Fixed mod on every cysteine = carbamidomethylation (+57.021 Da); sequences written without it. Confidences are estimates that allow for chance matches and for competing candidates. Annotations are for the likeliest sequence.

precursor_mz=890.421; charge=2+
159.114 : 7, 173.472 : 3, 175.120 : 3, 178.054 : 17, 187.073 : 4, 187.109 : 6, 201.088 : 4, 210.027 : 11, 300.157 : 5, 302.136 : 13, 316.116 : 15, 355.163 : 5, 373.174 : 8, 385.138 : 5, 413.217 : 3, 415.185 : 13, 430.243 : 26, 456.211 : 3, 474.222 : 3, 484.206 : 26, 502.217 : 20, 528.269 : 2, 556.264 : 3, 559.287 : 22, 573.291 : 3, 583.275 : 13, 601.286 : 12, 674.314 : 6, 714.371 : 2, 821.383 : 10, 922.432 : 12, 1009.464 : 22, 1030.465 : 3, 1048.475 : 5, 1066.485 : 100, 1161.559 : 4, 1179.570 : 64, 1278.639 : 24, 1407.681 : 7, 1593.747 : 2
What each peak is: {"y1 +R": 175.12, "y4 +PAS": 430.24, "y5 +E": 559.29, "y6 +D": 674.31, "y7 +F": 821.38, "y8 +T": 922.43, "y9 +S": 1009.46, "y10 +G": 1066.49, "y11 +I": 1179.57, "y12 +V": 1278.64, "y13 +E": 1407.68, "y15 +DA": 1593.75, "b2 +SV": 187.11, "b3 +D": 302.14, "b4 +A": 373.17, "b5 +E": 502.22, "b6 +V": 601.29, "b7 +I": 714.37, "y4-NH3": 413.22, "y10-H2O": 1048.48, "y11-H2O": 1161.56, "b4-H2O": 355.16, "b5-H2O": 484.21, "b6-H2O": 583.28, "a2": 159.11, "a5": 474.22, "a6": 573.29, "DA internal": 187.07, "AE internal": 201.09, "AEV internal": 300.16, "DAE internal": 316.12, "VDAE internal": 415.19}
Proposed sequence: SVDAEVIGSTFDEPASR
Posterior probability: 99%
Not ruled out: none close
Modifications: none
Chemical formula: C75H118N20O30
Calculated mass: 1778.8323 Da
Explained intensity: 91%
Cleavages seen: 13 of 16

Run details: Species: Candidatus Kuenenia stuttgartensis. Digestion: trypsin. Note that the data were acquired on Orbitrap Fusion with HCD fragmentation.